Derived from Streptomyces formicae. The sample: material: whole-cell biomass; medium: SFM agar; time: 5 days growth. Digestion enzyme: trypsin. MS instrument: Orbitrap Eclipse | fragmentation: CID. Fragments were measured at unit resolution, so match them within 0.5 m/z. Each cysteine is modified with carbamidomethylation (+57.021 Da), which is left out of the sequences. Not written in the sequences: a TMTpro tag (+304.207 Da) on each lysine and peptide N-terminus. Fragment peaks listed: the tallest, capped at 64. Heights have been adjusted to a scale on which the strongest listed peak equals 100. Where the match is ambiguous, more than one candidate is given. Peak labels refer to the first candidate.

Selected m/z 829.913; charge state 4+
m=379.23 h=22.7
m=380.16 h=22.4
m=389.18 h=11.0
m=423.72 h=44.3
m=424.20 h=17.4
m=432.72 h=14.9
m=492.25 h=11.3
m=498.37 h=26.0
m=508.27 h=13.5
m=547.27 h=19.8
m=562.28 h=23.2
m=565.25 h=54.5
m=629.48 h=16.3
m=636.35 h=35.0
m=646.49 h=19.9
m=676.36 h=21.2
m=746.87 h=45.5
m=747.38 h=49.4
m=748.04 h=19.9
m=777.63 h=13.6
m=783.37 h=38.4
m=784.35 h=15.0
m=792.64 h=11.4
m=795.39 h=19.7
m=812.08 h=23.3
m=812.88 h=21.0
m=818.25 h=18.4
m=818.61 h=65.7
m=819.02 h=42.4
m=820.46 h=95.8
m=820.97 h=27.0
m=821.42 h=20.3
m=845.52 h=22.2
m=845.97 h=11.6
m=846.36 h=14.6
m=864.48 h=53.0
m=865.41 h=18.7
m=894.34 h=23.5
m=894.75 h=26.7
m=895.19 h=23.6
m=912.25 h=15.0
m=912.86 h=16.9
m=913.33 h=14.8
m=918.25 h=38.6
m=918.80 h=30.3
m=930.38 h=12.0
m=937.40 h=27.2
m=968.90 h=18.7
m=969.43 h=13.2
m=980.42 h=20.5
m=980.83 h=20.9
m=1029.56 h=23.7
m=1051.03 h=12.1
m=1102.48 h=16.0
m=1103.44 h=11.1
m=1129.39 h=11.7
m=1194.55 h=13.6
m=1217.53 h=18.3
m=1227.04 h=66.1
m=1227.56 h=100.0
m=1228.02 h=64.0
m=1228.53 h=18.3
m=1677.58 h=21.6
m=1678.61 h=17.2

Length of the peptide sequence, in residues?
25 amino acid residues.

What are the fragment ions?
{"1227.56": "y19(2+)", "820.46": "b10(2+)", "818.61": "y19(3+)", "565.25": "y5", "864.48": "b6", "746.87": "b9(2+)", "783.37": "y7", "636.35": "y6", "562.28": "b3", "379.23": "y3", "1677.58": "y15", "676.36": "b4", "547.27": "y5-H2O", "865.41": "b6 13C", "968.90": "b13(2+)", "1217.53": "y11", "1678.61": "y15 13C", "912.86": "y16(2+)", "1102.48": "y10", "784.35": "y7 13C", "1194.55": "b17(2+)", "508.27": "y4", "1051.03": "b14(2+)", "930.38": "y8", "1129.39": "y17(2+)", "1103.44": "y10 13C"}

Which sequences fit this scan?
DAANTSPVKFPEAYDGDFFAGEFGR
How sure: very strong, 99%